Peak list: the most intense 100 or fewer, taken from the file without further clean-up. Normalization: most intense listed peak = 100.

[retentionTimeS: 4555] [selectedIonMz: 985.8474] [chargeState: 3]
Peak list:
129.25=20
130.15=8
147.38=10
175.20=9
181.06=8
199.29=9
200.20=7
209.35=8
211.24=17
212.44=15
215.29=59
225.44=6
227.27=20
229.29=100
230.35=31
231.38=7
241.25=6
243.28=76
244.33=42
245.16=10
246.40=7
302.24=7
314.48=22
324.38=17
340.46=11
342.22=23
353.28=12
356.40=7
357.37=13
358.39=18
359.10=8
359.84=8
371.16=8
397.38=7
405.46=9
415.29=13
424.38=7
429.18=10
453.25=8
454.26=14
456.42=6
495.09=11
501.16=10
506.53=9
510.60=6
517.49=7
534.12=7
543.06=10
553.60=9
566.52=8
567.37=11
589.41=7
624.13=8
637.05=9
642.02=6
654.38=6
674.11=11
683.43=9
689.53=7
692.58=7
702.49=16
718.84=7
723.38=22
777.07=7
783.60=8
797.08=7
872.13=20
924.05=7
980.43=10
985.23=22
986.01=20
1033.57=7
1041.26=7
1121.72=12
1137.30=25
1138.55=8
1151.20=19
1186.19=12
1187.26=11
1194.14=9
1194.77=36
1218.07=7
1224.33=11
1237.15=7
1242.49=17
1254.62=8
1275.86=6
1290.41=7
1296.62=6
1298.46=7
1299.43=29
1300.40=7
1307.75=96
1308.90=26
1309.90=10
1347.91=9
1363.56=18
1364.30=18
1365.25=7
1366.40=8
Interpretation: EIVPESGYSASIDEIN(+0.98)EADLVRPLLPK
Est. probability: 0.75
Runners-up: none
Assigned peaks:
357.37: y3
567.37: y5
723.38: y6
1121.72: y10
683.43: y12^2
1041.26: y19^2
1151.20: y21^2
1194.77: y22^2
1307.75: y24^2
243.28: b2
342.22: b3
1033.57: b10
129.25: y1-H2O
215.29: a2
1347.91: b25-H2O^2 or y12-H2O

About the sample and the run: The study covers Homo sapiens and Mus musculus. Sample details: genotype: Abca4-/-Rdh8-/- double knockout; material: retina. Proteins were digested with trypsin. MS/MS on Orbitrap Fusion Lumos, fragmentation by HCD. MS2 resolution: low (0.5 m/z tolerance).